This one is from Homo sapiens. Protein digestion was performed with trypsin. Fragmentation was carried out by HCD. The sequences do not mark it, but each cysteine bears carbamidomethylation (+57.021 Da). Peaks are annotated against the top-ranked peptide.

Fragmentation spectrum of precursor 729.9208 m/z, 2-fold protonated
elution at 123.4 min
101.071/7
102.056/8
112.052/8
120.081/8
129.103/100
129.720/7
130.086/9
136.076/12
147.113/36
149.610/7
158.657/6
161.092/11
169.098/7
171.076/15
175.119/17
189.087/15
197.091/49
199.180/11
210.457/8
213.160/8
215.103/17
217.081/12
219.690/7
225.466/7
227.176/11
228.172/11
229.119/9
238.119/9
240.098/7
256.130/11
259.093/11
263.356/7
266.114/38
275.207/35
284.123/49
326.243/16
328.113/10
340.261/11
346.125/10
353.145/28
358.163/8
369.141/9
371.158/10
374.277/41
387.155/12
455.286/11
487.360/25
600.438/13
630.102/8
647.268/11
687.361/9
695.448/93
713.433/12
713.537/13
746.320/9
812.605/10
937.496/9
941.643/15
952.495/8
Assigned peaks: 147.113: y1; 275.207: y2; 374.277: y3; 487.360: y4; 600.438: y5; 713.537: y6; 812.605: y7; 941.643: y8; 215.103: b2; 746.320: b7; 129.103: y1-18; 130.086: y1-17; 197.091: b2-18; 284.123: b3-18; 371.158: b4-18; 326.243: internal VLL; 328.113: internal SEE-18; 340.261: internal LLI; 346.125: internal SEE; 358.163: internal EEV; 455.286: internal EVLL; 102.056: imm E
Leading candidate: [Acetyl]-ATSSEEVLLIVKK [0.90]
Modifications: acetylation on the N-terminus; Molecular formula: C65H115N15O22; Theoretical neutral mass: 1457.8341 Da; Error: -4.8 ppm; Backbone bonds with an ion: 9 of 12; Organism: Homo sapiens; Order not fixed by the main ion series: A1-T2, S3-E5